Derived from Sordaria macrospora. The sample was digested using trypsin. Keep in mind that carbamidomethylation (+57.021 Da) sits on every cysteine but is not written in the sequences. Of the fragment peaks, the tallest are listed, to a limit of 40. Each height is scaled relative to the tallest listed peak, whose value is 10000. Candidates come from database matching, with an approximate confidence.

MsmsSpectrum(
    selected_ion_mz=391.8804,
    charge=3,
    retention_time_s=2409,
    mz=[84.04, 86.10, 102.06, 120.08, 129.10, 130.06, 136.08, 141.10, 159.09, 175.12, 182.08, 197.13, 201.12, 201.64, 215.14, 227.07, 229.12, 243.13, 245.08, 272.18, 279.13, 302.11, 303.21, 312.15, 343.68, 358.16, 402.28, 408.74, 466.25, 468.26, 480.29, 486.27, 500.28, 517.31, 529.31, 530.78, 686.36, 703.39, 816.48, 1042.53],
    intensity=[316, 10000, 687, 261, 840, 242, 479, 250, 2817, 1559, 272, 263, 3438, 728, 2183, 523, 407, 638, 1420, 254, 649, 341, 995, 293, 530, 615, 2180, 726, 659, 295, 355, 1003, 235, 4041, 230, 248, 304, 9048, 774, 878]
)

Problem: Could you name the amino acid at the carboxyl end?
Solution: It is arginine (R).

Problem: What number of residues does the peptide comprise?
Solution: Length: 9 residues.

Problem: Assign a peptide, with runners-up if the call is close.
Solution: LEDIWDVKR - very high

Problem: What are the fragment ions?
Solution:
175.12 y1 +R
303.21 y2 +K
402.28 y3 +V
201.64 y3^2
517.31 y4 +D
703.39 y5 +W
816.48 y6 +I
408.74 y6^2
466.25 y7^2 +D
530.78 y8^2 +E
243.13 b2 +LE
358.16 b3 +D
500.28 y4-17
686.36 y5-17
343.68 y5-17^2
1042.53 y8-18
215.14 a2
201.12 internal DI-28
227.07 internal ED-18
229.12 internal DI
245.08 internal ED
302.11 internal WD
84.04 immonium E-18
86.10 immonium L/I
102.06 immonium E
159.09 immonium W

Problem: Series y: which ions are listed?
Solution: y1, y2, y3, y4, y5, y6, y7 and y8.

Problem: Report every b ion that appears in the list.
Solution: b2 and b3.